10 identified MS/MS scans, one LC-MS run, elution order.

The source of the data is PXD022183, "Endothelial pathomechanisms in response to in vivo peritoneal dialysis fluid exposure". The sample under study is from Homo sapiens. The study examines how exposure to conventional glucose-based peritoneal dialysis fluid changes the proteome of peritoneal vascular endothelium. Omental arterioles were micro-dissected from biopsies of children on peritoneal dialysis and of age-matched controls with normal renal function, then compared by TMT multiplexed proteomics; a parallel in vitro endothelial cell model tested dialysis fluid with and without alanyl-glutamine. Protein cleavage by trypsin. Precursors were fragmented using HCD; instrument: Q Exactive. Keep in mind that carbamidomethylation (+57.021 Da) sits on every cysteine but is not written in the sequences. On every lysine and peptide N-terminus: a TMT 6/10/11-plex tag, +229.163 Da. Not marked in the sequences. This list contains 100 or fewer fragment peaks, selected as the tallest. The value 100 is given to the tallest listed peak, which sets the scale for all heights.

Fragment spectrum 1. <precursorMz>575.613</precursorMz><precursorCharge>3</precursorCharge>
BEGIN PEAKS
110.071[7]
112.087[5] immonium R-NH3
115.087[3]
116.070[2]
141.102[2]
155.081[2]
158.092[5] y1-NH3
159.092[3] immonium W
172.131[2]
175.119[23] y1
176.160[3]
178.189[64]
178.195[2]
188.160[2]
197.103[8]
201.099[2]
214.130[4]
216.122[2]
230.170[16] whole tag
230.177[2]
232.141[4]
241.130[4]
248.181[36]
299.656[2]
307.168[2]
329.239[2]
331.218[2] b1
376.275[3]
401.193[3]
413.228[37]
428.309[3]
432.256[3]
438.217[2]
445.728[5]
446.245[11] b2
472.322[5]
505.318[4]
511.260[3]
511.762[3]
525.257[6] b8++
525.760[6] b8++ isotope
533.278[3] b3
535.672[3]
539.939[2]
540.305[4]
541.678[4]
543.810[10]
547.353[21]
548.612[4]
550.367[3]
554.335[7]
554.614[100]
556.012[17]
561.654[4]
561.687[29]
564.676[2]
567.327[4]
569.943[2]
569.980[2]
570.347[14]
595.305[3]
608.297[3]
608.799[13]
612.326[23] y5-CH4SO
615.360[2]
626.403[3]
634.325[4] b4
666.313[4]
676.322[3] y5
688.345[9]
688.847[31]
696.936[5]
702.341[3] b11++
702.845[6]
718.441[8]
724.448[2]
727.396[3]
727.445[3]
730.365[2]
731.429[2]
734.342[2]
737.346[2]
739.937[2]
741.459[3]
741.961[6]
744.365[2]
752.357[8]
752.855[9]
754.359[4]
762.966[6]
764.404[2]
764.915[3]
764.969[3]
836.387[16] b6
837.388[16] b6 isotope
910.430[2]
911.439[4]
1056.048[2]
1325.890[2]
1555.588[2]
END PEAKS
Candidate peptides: {"TDSTSDGRPAWM[Oxidation]R": "90%"}
Formula: C68[13C]4H114N21[15N]O25S
Neutral mass: 1723.817 Da

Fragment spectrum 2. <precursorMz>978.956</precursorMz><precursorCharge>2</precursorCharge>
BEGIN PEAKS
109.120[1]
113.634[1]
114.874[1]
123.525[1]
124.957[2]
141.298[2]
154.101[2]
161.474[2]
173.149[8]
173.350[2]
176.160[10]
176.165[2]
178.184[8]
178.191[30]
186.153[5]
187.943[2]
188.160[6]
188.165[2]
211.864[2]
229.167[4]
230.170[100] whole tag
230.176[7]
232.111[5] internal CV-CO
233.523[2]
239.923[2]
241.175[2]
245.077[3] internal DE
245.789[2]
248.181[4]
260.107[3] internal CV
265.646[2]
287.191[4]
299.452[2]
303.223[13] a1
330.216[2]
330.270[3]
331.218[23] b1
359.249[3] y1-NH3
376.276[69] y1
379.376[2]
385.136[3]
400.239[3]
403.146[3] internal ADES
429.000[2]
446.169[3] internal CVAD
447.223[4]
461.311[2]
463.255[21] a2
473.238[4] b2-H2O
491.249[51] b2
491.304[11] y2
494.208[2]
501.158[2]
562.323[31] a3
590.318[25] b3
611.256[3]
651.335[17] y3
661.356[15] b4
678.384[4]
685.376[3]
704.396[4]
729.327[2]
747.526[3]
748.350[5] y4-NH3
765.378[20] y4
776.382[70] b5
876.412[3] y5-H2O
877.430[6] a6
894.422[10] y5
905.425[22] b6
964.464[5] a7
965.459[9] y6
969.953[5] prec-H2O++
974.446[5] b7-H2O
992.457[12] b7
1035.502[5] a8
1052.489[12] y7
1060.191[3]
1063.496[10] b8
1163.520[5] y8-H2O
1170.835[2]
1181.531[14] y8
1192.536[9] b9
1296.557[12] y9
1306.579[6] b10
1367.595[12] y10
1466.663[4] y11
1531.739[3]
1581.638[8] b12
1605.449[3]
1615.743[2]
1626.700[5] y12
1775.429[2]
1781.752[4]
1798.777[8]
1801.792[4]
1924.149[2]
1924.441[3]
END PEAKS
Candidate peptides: {"TCVADESAENCDK": "99%"}
Formula: C72[13C]8H131N19[15N]2O31S2
Neutral mass: 1955.897 Da

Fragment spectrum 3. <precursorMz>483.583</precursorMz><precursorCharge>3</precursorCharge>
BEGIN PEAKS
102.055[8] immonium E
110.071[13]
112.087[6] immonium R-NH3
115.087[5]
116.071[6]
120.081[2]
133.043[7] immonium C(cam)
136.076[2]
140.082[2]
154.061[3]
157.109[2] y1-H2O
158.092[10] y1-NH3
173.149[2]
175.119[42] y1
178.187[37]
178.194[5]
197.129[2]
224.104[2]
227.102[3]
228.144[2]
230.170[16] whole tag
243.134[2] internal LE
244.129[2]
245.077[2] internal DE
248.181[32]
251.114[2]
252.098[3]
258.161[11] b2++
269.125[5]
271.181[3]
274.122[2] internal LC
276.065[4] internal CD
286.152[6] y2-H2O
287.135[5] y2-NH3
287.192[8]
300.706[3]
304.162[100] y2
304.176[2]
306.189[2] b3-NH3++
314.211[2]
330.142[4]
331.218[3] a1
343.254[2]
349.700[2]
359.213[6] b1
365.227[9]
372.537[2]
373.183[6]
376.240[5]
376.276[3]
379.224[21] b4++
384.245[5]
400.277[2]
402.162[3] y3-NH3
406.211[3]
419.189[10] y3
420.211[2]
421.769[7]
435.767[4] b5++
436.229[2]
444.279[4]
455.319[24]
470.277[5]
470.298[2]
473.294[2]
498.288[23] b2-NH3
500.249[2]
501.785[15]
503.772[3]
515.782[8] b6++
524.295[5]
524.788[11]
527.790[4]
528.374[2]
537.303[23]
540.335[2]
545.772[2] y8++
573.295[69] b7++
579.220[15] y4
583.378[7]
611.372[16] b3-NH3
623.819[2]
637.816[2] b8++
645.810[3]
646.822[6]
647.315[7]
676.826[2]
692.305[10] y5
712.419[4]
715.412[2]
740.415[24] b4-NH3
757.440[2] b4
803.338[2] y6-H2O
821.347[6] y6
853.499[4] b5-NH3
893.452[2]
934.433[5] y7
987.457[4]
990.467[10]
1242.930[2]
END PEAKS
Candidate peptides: {"ERLELCDER": "99%"}
Formula: C56[13C]4H102N17[15N]O21S
Neutral mass: 1447.727 Da

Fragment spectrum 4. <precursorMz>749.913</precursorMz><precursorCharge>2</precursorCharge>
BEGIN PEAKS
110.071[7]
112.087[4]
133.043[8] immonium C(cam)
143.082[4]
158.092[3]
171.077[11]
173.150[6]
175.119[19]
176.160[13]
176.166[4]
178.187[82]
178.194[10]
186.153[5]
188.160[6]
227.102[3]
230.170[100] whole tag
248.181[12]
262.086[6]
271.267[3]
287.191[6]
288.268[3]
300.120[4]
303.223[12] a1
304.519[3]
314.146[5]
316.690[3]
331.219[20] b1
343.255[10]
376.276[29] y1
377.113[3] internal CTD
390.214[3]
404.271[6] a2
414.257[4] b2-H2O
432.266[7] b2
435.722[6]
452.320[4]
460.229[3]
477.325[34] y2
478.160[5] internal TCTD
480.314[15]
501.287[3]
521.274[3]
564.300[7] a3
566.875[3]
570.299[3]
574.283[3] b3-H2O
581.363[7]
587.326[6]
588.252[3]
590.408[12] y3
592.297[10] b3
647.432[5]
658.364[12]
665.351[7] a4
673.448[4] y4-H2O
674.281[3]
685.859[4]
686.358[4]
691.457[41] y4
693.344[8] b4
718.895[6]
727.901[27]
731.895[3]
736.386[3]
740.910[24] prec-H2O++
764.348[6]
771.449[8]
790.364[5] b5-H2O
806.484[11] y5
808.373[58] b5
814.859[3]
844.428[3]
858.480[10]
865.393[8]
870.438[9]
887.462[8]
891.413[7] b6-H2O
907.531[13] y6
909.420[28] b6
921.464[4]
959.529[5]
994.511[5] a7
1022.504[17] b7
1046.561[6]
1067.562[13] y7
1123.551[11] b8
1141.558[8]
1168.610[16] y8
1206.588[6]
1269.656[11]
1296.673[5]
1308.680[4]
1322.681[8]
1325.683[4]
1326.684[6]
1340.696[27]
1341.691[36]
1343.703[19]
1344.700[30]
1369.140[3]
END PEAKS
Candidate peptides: {"TTCTDTLTK": "99%"}
Formula: C57[13C]8H113N13[15N]2O22S
Neutral mass: 1497.811 Da

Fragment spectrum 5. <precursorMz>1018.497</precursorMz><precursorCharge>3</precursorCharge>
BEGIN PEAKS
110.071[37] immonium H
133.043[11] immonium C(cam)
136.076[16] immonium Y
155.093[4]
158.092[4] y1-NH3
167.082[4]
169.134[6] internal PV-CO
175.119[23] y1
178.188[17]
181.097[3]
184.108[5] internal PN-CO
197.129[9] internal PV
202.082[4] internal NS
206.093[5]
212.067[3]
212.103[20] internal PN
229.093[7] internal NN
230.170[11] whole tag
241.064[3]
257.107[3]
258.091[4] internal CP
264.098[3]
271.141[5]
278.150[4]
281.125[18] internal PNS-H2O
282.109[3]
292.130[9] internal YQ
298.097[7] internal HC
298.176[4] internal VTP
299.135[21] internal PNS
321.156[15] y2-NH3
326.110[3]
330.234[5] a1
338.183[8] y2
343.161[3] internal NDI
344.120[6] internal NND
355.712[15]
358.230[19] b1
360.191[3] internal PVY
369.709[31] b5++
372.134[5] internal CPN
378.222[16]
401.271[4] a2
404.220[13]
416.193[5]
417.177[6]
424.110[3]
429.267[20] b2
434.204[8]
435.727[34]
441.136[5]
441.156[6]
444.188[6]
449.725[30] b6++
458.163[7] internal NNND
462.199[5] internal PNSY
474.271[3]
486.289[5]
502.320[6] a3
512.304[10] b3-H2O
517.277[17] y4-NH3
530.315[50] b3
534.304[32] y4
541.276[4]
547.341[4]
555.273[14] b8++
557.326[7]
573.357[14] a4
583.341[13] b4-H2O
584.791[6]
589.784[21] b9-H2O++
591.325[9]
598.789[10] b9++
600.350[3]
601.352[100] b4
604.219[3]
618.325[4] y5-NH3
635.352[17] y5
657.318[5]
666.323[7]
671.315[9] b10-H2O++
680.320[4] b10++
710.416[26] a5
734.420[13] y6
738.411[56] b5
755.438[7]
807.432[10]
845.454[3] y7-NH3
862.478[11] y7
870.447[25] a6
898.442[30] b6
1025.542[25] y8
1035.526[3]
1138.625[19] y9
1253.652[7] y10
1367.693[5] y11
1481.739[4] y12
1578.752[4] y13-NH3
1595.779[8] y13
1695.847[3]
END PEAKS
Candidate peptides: {"QATAHCPNSYVNNNDIYQVTPVYR": "99%"}
Formula: C130[13C]4H202N37[15N]O42S
Neutral mass: 3052.469 Da

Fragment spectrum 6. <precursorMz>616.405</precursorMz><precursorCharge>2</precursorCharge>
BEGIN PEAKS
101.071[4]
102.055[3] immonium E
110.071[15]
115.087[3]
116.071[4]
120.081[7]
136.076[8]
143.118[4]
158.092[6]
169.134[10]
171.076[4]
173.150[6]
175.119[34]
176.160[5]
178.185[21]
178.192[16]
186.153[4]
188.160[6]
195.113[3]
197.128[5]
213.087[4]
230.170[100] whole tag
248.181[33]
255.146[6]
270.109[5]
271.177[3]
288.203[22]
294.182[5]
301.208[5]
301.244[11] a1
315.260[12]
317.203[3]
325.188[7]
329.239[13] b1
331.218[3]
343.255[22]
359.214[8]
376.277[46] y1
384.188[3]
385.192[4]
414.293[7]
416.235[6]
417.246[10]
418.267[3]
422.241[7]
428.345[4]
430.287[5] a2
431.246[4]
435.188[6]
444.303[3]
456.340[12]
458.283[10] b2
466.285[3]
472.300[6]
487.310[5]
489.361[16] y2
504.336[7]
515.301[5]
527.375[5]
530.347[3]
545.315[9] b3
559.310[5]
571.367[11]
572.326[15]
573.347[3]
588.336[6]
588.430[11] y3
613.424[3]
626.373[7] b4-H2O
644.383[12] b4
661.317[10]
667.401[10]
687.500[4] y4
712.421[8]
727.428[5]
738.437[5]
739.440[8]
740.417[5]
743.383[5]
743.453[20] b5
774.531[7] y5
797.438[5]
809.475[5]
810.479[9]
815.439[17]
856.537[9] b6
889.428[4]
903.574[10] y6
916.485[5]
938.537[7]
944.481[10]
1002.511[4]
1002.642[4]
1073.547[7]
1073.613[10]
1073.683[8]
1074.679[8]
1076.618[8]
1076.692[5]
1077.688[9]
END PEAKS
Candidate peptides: {"VESVVIK": "99%"}
Formula: C51[13C]8H104N10[15N]2O15
Neutral mass: 1230.795 Da

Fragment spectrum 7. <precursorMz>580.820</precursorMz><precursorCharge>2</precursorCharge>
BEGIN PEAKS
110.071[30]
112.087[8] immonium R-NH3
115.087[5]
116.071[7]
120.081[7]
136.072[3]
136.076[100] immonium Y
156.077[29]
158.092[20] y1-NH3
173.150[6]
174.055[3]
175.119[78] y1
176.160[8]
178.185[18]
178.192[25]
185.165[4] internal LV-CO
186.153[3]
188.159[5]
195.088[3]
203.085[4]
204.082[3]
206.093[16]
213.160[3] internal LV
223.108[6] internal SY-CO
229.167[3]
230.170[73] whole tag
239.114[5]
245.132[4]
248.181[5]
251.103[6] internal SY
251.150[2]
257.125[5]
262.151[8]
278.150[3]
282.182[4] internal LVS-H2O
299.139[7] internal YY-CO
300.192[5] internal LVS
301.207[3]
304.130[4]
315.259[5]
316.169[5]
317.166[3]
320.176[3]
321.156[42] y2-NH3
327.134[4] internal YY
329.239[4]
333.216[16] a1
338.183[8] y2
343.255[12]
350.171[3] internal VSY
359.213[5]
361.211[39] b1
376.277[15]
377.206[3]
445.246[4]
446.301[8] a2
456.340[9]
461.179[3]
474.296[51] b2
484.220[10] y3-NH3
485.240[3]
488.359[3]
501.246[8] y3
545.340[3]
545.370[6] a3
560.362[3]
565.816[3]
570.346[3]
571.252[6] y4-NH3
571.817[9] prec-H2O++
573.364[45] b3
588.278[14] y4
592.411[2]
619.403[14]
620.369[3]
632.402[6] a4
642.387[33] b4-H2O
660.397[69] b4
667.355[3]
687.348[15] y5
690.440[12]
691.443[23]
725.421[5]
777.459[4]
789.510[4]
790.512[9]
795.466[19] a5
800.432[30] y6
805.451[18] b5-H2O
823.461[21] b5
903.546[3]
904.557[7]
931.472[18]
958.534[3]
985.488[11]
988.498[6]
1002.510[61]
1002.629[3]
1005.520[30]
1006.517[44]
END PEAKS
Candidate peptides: {"MLVSYYR": "99%"}
Formula: C51[13C]4H86N11[15N]O13S
Neutral mass: 1159.625 Da

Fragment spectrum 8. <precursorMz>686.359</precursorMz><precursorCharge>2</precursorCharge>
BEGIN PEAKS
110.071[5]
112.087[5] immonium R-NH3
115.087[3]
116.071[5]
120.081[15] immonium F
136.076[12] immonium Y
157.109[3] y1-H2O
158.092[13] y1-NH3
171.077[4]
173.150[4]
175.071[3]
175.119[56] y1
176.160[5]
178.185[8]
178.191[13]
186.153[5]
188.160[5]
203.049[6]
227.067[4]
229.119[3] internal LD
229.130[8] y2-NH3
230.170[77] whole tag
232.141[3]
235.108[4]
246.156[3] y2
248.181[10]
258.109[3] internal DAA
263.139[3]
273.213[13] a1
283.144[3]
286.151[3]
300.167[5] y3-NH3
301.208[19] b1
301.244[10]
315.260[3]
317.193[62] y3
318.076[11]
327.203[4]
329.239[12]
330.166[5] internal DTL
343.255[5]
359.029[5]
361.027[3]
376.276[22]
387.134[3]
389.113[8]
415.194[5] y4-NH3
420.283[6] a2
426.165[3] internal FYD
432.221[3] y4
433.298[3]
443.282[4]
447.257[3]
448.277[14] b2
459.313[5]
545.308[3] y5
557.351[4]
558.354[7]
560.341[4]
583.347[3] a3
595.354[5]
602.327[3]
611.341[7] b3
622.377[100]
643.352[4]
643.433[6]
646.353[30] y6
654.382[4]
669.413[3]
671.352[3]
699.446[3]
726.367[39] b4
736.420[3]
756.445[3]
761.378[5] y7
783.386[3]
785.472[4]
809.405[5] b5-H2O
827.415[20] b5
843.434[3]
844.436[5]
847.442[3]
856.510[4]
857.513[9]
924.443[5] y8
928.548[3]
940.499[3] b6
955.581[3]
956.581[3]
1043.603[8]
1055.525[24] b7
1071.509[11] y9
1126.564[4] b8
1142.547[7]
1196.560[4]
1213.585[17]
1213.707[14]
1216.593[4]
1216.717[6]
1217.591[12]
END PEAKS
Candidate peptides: {"AFYDTLDAAR": "99%"}
Formula: C59[13C]4H95N14[15N]O19
Neutral mass: 1370.703 Da

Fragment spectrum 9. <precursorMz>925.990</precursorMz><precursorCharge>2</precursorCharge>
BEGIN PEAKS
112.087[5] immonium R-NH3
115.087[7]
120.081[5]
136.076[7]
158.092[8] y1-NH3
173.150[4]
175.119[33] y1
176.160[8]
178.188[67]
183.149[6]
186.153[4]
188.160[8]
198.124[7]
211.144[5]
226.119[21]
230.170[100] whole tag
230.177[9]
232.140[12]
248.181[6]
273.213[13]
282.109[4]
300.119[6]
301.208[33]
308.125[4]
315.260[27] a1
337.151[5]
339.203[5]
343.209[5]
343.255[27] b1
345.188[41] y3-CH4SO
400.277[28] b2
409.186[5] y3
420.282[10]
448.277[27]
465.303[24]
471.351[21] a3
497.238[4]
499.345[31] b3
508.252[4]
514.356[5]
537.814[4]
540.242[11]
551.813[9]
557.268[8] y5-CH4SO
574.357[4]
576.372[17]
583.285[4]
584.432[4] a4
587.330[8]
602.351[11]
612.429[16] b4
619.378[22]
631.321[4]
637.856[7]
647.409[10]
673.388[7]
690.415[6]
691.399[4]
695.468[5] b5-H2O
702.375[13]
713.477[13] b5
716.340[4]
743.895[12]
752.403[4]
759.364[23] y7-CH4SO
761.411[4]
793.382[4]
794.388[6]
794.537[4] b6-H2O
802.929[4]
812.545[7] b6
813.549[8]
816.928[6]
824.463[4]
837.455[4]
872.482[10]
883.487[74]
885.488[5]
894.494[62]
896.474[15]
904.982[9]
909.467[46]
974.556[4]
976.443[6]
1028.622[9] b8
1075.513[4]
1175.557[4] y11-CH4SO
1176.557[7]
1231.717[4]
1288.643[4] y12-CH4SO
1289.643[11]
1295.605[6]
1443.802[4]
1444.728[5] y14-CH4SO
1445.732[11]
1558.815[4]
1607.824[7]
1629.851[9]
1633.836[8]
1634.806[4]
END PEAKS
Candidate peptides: {"LGVLTVTDTTPDSM[Oxidation]R": "99%"}
Formula: C75[13C]4H136N19[15N]O28S
Neutral mass: 1849.965 Da

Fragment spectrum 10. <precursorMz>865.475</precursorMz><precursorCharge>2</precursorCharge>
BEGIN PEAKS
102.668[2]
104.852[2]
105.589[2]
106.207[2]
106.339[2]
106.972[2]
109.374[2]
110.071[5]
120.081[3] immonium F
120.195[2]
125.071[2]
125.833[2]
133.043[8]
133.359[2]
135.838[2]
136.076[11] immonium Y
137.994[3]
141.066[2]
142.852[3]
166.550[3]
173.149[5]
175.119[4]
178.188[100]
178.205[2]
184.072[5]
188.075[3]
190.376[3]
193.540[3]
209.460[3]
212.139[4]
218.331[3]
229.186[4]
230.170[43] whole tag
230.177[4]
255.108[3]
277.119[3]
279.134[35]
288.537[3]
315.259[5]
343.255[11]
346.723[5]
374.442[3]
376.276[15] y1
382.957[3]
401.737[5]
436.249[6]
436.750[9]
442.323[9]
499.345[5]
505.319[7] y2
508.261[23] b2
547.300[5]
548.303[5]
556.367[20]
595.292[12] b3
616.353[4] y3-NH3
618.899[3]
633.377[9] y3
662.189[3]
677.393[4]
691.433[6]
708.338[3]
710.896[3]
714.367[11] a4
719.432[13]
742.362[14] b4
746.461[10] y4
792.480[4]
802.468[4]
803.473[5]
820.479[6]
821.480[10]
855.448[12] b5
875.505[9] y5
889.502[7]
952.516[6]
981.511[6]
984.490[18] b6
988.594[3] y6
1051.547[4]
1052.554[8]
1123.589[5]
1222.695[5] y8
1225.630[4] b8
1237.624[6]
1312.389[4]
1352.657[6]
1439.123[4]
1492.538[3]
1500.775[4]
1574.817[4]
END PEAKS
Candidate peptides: {"YDSFIELQEK": "99%"}
Formula: C74[13C]8H126N14[15N]2O24
Neutral mass: 1728.935 Da